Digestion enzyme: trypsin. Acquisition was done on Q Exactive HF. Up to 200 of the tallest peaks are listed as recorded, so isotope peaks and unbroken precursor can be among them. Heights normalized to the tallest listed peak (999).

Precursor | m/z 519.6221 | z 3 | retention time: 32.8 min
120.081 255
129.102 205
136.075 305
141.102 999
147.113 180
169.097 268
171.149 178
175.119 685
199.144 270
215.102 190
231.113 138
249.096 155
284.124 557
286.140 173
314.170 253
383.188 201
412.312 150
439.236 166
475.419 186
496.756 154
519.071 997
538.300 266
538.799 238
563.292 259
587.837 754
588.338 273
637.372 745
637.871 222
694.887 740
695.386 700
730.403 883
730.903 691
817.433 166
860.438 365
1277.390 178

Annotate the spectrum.
imm F (120.081), a2 (141.102), b2 (169.097), internal VV-CO (171.149), y1 (175.119), internal VV (199.144), internal DV (215.102), b3 (284.124), internal ADV (286.140), internal DVV (314.170), b4 (383.188), y8++ (439.236), y10++ (538.300), y10++ M+1 (538.799), y5 (563.292), y11++ (587.837), y11++ M+1 (588.338), y12++ (637.372), y12++ M+1 (637.871), y13++ (694.887), y13++ M+1 (695.386), y14++ (730.403), y14++ M+1 (730.903), y8-NH3 (860.438)

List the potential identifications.
1. PADVVVVSARPFGSR - confident

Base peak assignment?
The signal at m/z 141.102 corresponds to a2, namely the first 2 residues (PA), charge 1+, minus CO.

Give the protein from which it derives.
Small ribosomal subunit protein uS2 (RPS2, Q8IJD4), residues 70 to 84.

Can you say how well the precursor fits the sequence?
A theoretical m/z of 519.6230 puts the error at -1.7 ppm.

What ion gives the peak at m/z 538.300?
The peak at m/z 538.300 belongs to y10++, i.e. the last 10 residues (VVSARPFGSR), charge 2+.